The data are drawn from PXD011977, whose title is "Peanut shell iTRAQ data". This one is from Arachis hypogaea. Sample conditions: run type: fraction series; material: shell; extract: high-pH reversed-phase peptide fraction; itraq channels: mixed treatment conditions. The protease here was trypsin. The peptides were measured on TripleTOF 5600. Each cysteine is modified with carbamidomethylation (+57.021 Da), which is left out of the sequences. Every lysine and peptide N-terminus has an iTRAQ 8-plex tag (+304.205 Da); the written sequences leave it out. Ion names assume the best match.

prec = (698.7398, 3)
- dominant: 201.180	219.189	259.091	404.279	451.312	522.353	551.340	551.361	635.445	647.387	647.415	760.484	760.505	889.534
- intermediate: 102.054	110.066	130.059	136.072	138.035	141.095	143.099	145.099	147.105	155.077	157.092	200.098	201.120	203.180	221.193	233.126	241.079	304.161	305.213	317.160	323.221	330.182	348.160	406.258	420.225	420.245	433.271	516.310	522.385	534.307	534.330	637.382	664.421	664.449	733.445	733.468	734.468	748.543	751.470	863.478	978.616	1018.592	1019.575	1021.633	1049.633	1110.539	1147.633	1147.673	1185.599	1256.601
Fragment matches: 305.213 = tag ion, 406.258 = b1, 451.312 = y1, 516.310 = b2-H2O, 522.353 = y2, 534.330 = b2, 635.445 = y3, 647.415 = b3, 748.543 = y4, 760.484 = b4, 889.534 = b5, 1018.592 = b6, 1147.633 = b7
Peptide: TQLLEEEAQLLAK (99%)
PTMs: only the fixed ones; Chemical formula: C79[13C]14H160N22[15N]2O29; Calculated mass: 2093.2193 Da; Cleavages seen: 11 of 12; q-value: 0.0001